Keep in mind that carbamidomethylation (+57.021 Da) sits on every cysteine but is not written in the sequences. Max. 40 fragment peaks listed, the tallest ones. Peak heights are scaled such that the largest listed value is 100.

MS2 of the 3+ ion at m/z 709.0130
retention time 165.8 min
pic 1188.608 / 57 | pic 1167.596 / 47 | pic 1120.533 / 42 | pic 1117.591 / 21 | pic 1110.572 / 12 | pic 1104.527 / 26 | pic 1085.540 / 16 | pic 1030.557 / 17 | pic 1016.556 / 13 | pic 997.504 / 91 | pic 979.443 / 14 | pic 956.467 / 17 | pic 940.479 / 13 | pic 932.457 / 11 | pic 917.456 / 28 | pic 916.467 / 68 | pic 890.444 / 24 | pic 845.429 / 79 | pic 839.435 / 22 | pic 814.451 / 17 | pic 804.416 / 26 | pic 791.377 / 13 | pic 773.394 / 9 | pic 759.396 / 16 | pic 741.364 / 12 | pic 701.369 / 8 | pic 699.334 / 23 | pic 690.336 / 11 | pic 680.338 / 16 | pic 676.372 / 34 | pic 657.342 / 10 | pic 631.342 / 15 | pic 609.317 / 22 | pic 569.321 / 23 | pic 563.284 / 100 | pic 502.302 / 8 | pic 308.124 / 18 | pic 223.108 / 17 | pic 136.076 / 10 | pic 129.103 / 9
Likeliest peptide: GVLAAYDDTVTEMQEVQQK
Chance of being right: 90%
Not ruled out: -
PTMs: none | Precursor mass error: +6.0 ppm | Bond coverage: 6 of 18 | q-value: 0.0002 | Precursor neutral mass: 2124.017 Da
Annotation:
129.10	a2
136.08	imm(Y)
502.30	y4
631.34	y5
690.34	b7
759.40	y6
890.44	y7
1120.53	y9

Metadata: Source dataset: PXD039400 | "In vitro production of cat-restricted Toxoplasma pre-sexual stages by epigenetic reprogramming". Organisms in this study: Homo sapiens and Toxoplasma gondii RH. Infected human fibroblasts were lysed in cell lysis buffer. Proteins were stacked on a NuPAGE gel and digested in-gel with trypsin. NanoLC-MS/MS used a 200 cm µPAC column, a 360-min gradient and a Q Exactive HF. Peptides were produced with trypsin as the protease. MS instrument: Q Exactive HF.